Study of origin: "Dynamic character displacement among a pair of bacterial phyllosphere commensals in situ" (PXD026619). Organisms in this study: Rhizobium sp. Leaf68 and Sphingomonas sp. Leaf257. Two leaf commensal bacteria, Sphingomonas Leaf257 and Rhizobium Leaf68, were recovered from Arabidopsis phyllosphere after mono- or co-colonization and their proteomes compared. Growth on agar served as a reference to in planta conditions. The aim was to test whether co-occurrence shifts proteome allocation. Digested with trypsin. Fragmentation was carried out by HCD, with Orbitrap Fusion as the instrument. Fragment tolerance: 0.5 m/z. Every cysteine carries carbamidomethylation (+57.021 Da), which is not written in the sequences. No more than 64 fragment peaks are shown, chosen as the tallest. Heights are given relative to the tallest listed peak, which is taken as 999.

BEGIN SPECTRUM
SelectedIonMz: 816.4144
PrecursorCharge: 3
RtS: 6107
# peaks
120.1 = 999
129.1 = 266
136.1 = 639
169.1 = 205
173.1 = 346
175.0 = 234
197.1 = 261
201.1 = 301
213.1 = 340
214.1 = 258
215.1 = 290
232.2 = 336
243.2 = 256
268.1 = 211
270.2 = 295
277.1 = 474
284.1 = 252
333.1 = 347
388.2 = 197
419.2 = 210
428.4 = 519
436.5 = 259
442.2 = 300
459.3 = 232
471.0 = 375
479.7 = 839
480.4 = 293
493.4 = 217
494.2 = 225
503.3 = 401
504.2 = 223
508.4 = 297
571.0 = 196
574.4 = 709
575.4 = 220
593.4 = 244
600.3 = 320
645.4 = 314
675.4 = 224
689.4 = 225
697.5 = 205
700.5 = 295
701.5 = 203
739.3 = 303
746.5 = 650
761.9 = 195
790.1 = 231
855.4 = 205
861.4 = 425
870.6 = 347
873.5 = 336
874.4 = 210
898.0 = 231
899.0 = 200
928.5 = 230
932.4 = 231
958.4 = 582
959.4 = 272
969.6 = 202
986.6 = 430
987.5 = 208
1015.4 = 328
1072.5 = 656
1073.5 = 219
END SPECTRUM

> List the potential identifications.
QIYVNPTGLFEIGGPDGDAGLTGR (prob. 99%)

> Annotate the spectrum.
y1 = 175.0 | y2 = 232.2 | y3 = 333.1 | y5 = 503.3 | y6 = 574.4 | y7 = 689.4 | y8 = 746.5 | y9 = 861.4 | y10 = 958.4 | y10^2 = 479.7 | y11 = 1015.4 | y11^2 = 508.4 | y12 = 1072.5 | y13^2 = 593.4 | b8 = 873.5 | b9 = 986.6 | y2-NH3 = 215.1 | b3-NH3 = 388.2 | b5-H2O = 600.3 | b8-H2O = 855.4 | b9-NH3 = 969.6 | b18-H2O^2 = 928.5 | Imm-F = 120.1 | Imm-Y = 136.1 | y6 13C = 575.4 | b8 13C = 874.4 | y10 13C = 959.4 | b9 13C = 987.5 | y12 13C = 1073.5

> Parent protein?
S-adenosylmethionine synthase (metK, A0ABU5LQD6, Sphingomonas sanguinis), residues 235 to 258.